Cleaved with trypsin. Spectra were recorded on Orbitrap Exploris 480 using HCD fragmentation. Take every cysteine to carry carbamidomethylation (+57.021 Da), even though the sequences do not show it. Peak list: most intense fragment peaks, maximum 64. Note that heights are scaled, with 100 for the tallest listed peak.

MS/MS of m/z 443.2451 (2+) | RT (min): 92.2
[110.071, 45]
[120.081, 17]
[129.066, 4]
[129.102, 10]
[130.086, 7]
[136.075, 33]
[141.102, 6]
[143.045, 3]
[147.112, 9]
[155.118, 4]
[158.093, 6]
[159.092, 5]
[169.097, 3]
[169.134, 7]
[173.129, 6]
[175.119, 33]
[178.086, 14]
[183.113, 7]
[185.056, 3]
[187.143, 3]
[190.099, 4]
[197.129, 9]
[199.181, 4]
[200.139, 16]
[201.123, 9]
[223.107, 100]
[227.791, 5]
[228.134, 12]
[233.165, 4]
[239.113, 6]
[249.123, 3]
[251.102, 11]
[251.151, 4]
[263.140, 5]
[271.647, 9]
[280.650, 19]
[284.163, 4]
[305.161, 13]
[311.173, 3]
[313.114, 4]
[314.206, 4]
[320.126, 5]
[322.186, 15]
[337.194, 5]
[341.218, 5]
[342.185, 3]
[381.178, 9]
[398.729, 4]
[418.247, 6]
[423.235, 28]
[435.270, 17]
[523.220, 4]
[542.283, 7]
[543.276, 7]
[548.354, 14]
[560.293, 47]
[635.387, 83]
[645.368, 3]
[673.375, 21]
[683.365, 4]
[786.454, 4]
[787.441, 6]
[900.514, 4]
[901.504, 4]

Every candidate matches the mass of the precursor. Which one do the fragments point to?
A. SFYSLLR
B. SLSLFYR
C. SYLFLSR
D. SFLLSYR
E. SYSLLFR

SYSLLFR, choice E. b and y ions matched: 1 for A, 2 for B, 3 for C, 1 for D and 6 for E.

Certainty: 99%
Explained peaks: y1 175.119, y2 322.186, y3 435.270, y4 548.354, y5 635.387, b2 251.102, y1-NH3 158.093, y2-NH3 305.161, y3-NH3 418.247, b3-H2O 320.126, a2 223.107, int(SL-CO) 173.129, int(SL-H2O) 183.113, int(SL) 201.123, int(SLL) 314.206, immonium F 120.081, immonium Y 136.075